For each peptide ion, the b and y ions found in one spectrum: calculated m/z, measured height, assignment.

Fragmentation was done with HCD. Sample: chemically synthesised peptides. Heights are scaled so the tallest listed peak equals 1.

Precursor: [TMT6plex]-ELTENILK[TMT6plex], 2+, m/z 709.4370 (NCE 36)
376.276 (1.000) [y1] / 359.213 (0.970) [b1] / 816.430 (0.910) [b5] / 929.514 (0.800) [b6] / 489.360 (0.710) [y2] / 472.297 (0.610) [b2]
946.577 (0.590) [y6] / 702.387 (0.520) [b4] / 1042.598 (0.520) [b7] / 1059.661 (0.510) [y7] / 716.487 (0.430) [y4] / 573.345 (0.390) [b3]
845.529 (0.340) [y5] / 602.444 (0.220) [y3]

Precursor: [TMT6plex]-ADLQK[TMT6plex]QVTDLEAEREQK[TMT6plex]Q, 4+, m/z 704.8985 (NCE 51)
416.234 (1.000) [b2] / 301.207 (0.230) [b1] / 529.318 (0.200) [b3] / 657.377 (0.180) [b4] / 729.422 (0.160) [b9++] / 507.821 (0.140) [b5++]
571.850 (0.120) [b6++] / 504.334 (0.110) [y2] / 147.076 (0.060) [y1] / 632.393 (0.050) [y3] / 761.435 (0.050) [y4] / 621.385 (0.030) [b7++]
680.375 (0.030) [y9++] / 459.272 (0.020) [y5++] / 559.312 (0.020) [y7++] / 671.908 (0.020) [b8++] / 763.425 (0.020) [y15+++] / 850.485 (0.020) [b11++]
1359.743 (0.020) [y9] / 785.964 (0.010) [b10++] / 917.537 (0.010) [y5] / 1117.616 (0.010) [y7]

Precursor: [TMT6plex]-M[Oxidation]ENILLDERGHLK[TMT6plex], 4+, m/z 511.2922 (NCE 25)
598.851 (1.000) [y8++] / 655.393 (0.560) [y9++] / 542.309 (0.370) [y7++] / 733.375 (0.340) [b4] / 620.291 (0.240) [b3] / 484.796 (0.170) [y6++]
437.264 (0.150) [y9+++] / 399.570 (0.090) [y8+++] / 846.459 (0.070) [b5] / 323.533 (0.040) [y6+++] / 376.276 (0.040) [y1] / 711.935 (0.040) [y10++]
489.360 (0.030) [y2] / 377.206 (0.020) [b1] / 474.959 (0.020) [y10+++] / 518.603 (0.020) [b11+++] / 777.401 (0.020) [b11++] / 245.184 (0.010) [y2++]
280.519 (0.010) [y5+++] / 420.274 (0.010) [y5++] / 680.361 (0.010) [b9++]

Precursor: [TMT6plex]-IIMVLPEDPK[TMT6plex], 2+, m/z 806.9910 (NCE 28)
473.328 (1.000) [y2] / 799.531 (0.225) [b5] / 1140.654 (0.200) [b8] / 814.451 (0.175) [y5] / 686.447 (0.150) [b4] / 343.254 (0.125) [b1]
456.338 (0.100) [b2] / 587.379 (0.075) [b3] / 927.535 (0.050) [y6] / 588.355 (0.025) [y3]

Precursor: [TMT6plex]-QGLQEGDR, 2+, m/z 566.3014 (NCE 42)
175.119 (1.000) [y1] / 528.334 (0.420) [b3] / 347.167 (0.350) [y3] / 358.229 (0.350) [b1] / 415.250 (0.310) [b2] / 656.393 (0.280) [b4]
957.484 (0.270) [b7] / 774.374 (0.240) [y7] / 785.435 (0.130) [b5] / 476.210 (0.060) [y4] / 717.353 (0.050) [y6]

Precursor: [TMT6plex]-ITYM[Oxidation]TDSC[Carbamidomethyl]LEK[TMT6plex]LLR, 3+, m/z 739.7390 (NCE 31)
624.371 (1.000) [y8++] / 175.119 (0.250) [y1] / 970.475 (0.250) [b6] / 343.254 (0.208) [b1] / 379.776 (0.167) [y4++] / 937.981 (0.167) [y13++]
1022.049 (0.167) [b13++] / 681.884 (0.125) [y9++] / 444.302 (0.083) [b2] / 607.365 (0.083) [b3] / 855.448 (0.083) [b5] / 908.965 (0.083) [b11++]
965.507 (0.083) [b12++] / 732.408 (0.042) [y10++]

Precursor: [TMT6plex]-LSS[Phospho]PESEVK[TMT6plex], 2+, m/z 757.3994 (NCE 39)
376.276 (1.000) [y1] / 343.254 (0.990) [b1] / 917.514 (0.600) [y6] / 475.344 (0.560) [y2] / 430.286 (0.400) [b2] / 691.419 (0.400) [y4]
604.387 (0.160) [y3] / 820.461 (0.060) [y5] / 823.380 (0.020) [b5]

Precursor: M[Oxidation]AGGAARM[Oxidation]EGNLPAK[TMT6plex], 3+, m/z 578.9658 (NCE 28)
544.366 (1.000) [y3] / 272.686 (0.440) [y3++] / 539.724 (0.430) [b11++] / 596.266 (0.270) [b12++] / 758.909 (0.200) [y13++] / 447.313 (0.130) [y2]
219.080 (0.120) [b2] / 376.276 (0.090) [y1] / 1191.525 (0.060) [b12] / 730.398 (0.050) [y12++] / 1078.440 (0.050) [b11] / 329.228 (0.040) [y4++]
794.427 (0.040) [y14++] / 657.450 (0.030) [y4] / 666.369 (0.030) [y10++] / 404.160 (0.020) [b5] / 454.192 (0.020) [b9++] / 482.702 (0.020) [b10++]
630.850 (0.020) [y9++] / 701.887 (0.020) [y11++] / 276.101 (0.010) [b3] / 333.123 (0.010) [b4] / 828.514 (0.010) [y6]

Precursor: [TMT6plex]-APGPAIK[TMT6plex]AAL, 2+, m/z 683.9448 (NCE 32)
301.207 (1.000) [b1] / 533.845 (0.450) [y9++] / 1066.682 (0.410) [y9] / 618.397 (0.230) [b9++] / 582.879 (0.160) [b8++] / 547.360 (0.140) [b7++]
631.434 (0.090) [y4] / 455.282 (0.050) [b3] / 456.808 (0.040) [y7++] / 912.608 (0.040) [y7] / 398.260 (0.030) [b2] / 736.456 (0.030) [b6]
744.518 (0.030) [y5] / 969.629 (0.030) [y8] / 623.371 (0.020) [b5]